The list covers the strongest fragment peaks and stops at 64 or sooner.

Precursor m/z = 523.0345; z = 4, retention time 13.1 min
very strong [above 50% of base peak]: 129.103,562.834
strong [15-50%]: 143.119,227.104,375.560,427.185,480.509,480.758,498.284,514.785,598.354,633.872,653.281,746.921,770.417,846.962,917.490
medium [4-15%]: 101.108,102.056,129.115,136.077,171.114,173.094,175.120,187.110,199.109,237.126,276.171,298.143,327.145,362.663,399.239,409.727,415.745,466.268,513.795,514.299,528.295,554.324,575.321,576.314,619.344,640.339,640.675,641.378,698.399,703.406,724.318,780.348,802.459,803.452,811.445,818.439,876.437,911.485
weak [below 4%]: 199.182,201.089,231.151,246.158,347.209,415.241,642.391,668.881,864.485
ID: GLPEAEPEAAPERVPAKTAR (99%)
Elemental formula: C90H149N27O30
Precursor error: +6.0 ppm
Share of listed intensity explained: 61%
Bond coverage: 12 of 19
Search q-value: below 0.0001
Source protein: Peptidoglycan-binding protein (C3Y92_06160, A0A4P6HJ27)
Observed mass: 2088.109 Da
Order not fixed by the main ion series: G1-L2, P11-K17
Annotated peaks:
- y(1) +R, 175.120
- y(2) +A, 246.158
- y(3) +T, 347.209
- y(10)++, 562.834
- y(10)+++, 375.560
- y(11)++ +A, 598.354
- y(11)+++, 399.239
- y(12)++ +A, 633.872
- y(13)++ +E, 698.399
- y(14)++ +P, 746.921
- y(14)+++, 498.284
- y(15)++ +E, 811.445
- y(16)++ +A, 846.962
- y(17)++ +E, 911.485
- y(18)+++ +P, 640.339
- y(18)++++, 480.509
- b(2) +GL, 171.114
- y(10)-NH3++, 554.324
- a(2), 143.119
- int(TA), 173.094
- int(PE-CO), 199.109
- int(EA), 201.089
- int(PE), 227.104
- int(PEA), 298.143
- int(PEAE), 427.185
- int(PEAEPE), 653.281
- immonium K, 101.108
- immonium E, 102.056
- immonium R, 129.115
- y(18)++++ isotope, 480.758
- y(18)+++ isotope, 640.675

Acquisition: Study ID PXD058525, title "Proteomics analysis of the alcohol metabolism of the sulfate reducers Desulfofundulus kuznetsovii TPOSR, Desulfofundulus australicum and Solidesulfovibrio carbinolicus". The sample: material: cells; genotype: wild type; treatment: electron donor: ethanol; dose: 20 mM; medium: sulfate basal medium with cobalt and vitamin B12; time: mid-exponential phase. Protease used: trypsin. Data were collected with HCD fragmentation on Orbitrap Exploris 480.